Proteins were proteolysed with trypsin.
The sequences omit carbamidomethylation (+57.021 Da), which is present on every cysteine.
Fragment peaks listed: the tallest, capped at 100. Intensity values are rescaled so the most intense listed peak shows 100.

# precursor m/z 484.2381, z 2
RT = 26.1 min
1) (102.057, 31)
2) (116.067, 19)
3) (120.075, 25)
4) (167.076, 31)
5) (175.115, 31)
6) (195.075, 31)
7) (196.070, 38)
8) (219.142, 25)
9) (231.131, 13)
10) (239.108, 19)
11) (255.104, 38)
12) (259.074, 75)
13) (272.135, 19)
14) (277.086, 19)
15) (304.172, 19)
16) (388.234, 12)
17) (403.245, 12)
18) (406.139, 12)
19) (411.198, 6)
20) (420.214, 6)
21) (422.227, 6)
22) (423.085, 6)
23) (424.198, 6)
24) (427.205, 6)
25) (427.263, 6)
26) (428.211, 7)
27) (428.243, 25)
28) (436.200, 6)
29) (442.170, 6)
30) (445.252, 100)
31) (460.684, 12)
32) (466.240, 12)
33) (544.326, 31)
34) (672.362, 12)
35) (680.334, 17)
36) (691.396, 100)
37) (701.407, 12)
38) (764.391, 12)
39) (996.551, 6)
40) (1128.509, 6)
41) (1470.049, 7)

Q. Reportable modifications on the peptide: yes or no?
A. Modified: yes (oxidation on M2).

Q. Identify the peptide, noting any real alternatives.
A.
#1 EM[Oxidation]FVGVNR	0.99

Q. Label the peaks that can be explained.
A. 102.06: a1; 259.07: b2-H2O; 272.14: y2-NH3; 277.09: b2; 304.17: int(FVG); 388.23: y3; 406.14: b3-H2O; 411.20: y7-NH3 2+; 445.25: y4; 544.33: y5; 691.40: y6

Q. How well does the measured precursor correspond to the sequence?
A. By calculation the m/z is 484.2369, which means an error of +2.4 ppm.

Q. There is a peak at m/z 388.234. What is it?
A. m/z 388.234 is assigned as y3, that is, the last 3 residues (VNR), charge 1+.